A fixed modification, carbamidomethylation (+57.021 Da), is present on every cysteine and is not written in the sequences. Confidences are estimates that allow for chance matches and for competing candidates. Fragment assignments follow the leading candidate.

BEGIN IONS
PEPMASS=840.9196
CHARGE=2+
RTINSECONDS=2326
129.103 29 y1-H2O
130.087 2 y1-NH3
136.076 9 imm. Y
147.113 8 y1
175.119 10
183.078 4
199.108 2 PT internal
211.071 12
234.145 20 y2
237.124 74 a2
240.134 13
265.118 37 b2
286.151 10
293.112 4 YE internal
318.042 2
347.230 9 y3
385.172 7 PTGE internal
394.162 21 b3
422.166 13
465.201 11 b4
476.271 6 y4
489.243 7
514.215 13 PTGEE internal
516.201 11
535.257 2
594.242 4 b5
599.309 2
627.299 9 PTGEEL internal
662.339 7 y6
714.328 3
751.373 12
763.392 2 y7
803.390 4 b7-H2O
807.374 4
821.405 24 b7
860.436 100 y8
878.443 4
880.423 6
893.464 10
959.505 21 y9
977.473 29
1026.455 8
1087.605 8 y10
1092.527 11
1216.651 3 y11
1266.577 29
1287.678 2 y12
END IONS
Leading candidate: TYEAEKVPTGEELSK
Probability: 0.99
Chemical formula: C73H117N17O28
Calculated mass: 1679.8254 Da
Matched intensity: 69%
Bonds covered: 12 of 14
Residues the ladder does not order: T1-Y2, G10-E11

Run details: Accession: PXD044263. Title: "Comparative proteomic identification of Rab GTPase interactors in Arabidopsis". Sample source (organism): Arabidopsis thaliana. Recorded for this sample: strain: Col-0; material: roots; treatment: naphthyl acetic acid; dose: 5 µM; time: 3 days after treatment (17 days growth); medium: 0.3x Murashige and Skoog, 1% sucrose, liquid; extract: anti-GFP co-immunoprecipitation of crosslinked microsomes. Cleaved with trypsin. The instrument in this experiment was Q Exactive.